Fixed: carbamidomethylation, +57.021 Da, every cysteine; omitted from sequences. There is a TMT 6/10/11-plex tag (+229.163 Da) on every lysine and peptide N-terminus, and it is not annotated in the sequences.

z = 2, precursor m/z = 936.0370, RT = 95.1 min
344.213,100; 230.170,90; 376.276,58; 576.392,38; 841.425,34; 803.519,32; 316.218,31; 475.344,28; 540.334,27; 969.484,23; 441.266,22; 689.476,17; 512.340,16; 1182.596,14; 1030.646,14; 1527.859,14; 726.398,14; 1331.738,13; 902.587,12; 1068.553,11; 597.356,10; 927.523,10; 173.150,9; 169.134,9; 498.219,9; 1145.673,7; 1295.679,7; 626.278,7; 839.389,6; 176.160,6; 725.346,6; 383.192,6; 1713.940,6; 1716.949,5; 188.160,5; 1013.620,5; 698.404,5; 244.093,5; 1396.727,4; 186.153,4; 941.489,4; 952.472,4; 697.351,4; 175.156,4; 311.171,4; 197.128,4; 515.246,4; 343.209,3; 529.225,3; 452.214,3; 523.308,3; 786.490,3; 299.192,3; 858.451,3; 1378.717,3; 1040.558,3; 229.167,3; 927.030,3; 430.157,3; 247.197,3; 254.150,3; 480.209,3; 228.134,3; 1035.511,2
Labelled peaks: y(1) = 376.276, y(2) = 475.344, y(3) = 576.392, y(4) = 689.476, y(5) = 803.519, y(6) = 902.587, y(7) = 1030.646, y(8) = 1145.673, y(10) = 1331.738, y(12) = 1527.859, b(1) = 344.213, b(2) = 441.266, b(3) = 540.334, b(4) = 597.356, b(5) = 726.398, b(6) = 841.425, b(7) = 969.484, b(8) = 1068.553, b(9) = 1182.596, b(10) = 1295.679, b(11) = 1396.727, y(5)-NH3 = 786.490, y(7)-NH3 = 1013.620, b(3)-NH3 = 523.308, b(11)-H2O = 1378.717, a(1) = 316.218, a(3) = 512.340, a(5) = 698.404, a(7) = 941.489, a(8) = 1040.558, parent-H2O^2 = 927.030, parent-NH3^2 = 927.523, internal-PV-CO = 169.134, internal-PV = 197.128, internal-QV = 228.134, internal-DQ = 244.093, internal-PVG = 254.150, internal-PVGE = 383.192, internal-GEDQ = 430.157, internal-PVGED = 498.219, internal-PVGEDQ = 626.278, tag ion = 230.170
Proposed peptide: NPVGEDQVNLTVK (very strong)
Monoisotopic mass: 1870.0566 Da; Order not fixed by the main ion series: none

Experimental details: Biological source: Mus musculus. Sample details: material: heart; mixed conditions: sexes and strains or genotypes in one TMT set; fraction: 3. The digestion used trypsin. Data were collected with HCD fragmentation on Q Exactive HF.